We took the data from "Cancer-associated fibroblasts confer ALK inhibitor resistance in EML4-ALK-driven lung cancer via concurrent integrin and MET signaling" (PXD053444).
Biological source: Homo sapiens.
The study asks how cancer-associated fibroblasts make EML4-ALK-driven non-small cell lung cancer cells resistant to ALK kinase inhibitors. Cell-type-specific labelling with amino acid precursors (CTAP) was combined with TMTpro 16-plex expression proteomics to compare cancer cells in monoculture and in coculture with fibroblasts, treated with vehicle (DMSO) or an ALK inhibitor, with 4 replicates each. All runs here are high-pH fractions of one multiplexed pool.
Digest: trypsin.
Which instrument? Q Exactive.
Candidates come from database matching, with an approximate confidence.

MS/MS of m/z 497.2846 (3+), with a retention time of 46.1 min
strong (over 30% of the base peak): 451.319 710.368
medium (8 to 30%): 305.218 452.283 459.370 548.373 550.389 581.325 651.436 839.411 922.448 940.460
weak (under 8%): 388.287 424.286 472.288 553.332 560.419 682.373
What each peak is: [(424.286, "a1"), (451.319, "y1"), (452.283, "b1"), (550.389, "y2"), (553.332, "a2"), (581.325, "b2"), (651.436, "y3"), (682.373, "a3"), (710.368, "b3"), (839.411, "b4"), (922.448, "b5-H2O"), (940.460, "b5")]
Best match: (+304.21)-FEEETVK(+304.21), firm, 99%
Modifications: a TMTpro tag on the N-terminus and a TMTpro tag on K7 | Theoretical neutral mass: 1488.8321 Da | Error: -0.1 ppm | Share of listed intensity explained: 87% | Bonds covered: 6 of 6 | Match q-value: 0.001 | Source protein: Eukaryotic translation initiation factor 5B (EIF5B, O60841) | Position in protein: 276-282 | Taxon: Homo sapiens | Neutral mass: 1488.832 Da